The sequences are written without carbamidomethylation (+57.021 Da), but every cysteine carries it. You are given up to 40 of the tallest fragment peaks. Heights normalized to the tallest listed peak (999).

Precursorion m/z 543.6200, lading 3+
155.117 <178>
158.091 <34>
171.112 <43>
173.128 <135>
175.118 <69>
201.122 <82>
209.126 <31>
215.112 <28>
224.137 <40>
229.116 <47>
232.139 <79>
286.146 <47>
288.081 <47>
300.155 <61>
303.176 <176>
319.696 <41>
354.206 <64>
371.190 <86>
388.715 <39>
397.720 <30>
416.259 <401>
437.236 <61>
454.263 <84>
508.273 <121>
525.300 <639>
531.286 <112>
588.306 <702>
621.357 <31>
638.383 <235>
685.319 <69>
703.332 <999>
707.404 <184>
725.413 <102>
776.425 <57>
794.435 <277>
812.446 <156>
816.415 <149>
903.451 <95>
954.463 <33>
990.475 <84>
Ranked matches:
#1 (ac)-LAVEALSSLDGDLAGR	almost certain
Molecular formula: C69H117N19O26
Theoretical neutral mass: 1627.8417 Da
Precursor mass error: -2.2 ppm
From protein: Creatine kinase B-type (CKB, P12277)
Protein positions: 157-172
Taxon: Homo sapiens
Residues the ladder does not order: L1-L6
Fragment ions:
158.09: y1-NH3
171.11: int. AV
173.13: int. LS-CO
175.12: y1
201.12: int. LS
209.13: b2-H2O
215.11: y2-NH3
229.12: int. VE
232.14: y2
286.15: y3-NH3
288.08: int. DGD
300.16: int. AVE
303.18: y3
371.19: int. AVEA
416.26: y4
437.24: b4-H2O
508.27: b5-H2O
531.29: y5
588.31: y6
621.36: b6-H2O
685.32: y7-H2O
703.33: y7
816.42: y8
903.45: y9
990.48: y10

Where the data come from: Organism: Homo sapiens. Digest: trypsin. The data were collected using HCD fragmentation.